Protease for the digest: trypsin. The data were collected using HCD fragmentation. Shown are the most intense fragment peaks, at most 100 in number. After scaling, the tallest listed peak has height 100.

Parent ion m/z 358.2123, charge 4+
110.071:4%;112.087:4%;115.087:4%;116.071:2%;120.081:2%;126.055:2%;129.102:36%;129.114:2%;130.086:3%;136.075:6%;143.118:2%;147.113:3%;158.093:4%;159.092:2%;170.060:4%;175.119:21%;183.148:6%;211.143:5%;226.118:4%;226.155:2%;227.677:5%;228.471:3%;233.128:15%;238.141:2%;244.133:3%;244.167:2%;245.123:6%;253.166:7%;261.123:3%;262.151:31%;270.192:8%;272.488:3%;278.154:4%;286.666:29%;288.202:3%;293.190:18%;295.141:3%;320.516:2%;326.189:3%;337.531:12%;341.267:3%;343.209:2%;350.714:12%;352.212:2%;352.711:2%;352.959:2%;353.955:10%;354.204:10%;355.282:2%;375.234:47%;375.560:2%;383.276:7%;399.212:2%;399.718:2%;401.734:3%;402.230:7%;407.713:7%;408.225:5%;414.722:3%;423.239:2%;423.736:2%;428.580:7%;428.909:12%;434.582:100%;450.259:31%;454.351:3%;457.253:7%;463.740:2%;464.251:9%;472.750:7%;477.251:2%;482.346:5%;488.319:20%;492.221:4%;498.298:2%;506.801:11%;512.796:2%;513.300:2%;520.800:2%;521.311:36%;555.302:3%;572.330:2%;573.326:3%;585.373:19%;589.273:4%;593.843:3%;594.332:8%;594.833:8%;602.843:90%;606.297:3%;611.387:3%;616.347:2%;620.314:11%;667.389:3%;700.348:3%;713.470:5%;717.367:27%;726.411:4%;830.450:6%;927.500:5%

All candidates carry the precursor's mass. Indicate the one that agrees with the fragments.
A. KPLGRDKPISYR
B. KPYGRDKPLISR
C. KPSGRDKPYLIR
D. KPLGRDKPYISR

The answer is B. Matching the b and y ions to the spectrum gives 6 for A, 14 for B, 6 for C and 8 for D.

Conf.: confident, 99%
Peaks accounted for: 112.087 (immonium R-NH3), 129.114 (immonium R), 136.075 (immonium Y), 158.093 (y1-NH3), 175.119 (y1), 183.148 (int PL-CO), 211.143 (int PL), 226.155 (b2), 233.128 (int PY-CO), 245.123 (y2-NH3), 261.123 (int PY), 262.151 (y2), 293.190 (y5(2+)), 326.189 (y11(4+)), 353.955 (precursor-NH3(4+)), 354.204 (precursor-NH3(4+) isotope), 375.234 (y3), 402.230 (y10(3+)), 414.722 (b7-NH3(2+)), 423.239 (b7(2+)), 434.582 (y11(3+)), 457.253 (int GRDK), 488.319 (y4), 492.221 (int YGRD), 512.796 (y9-NH3(2+)), 513.300 (y9-NH3(2+) isotope), 521.311 (y9(2+)), 585.373 (y5), 589.273 (int PYGRD), 593.843 (y10-H2O(2+)), 594.332 (y10-NH3(2+)), 594.833 (y10-NH3(2+) isotope), 602.843 (y10(2+)), 713.470 (y6), 717.367 (b6)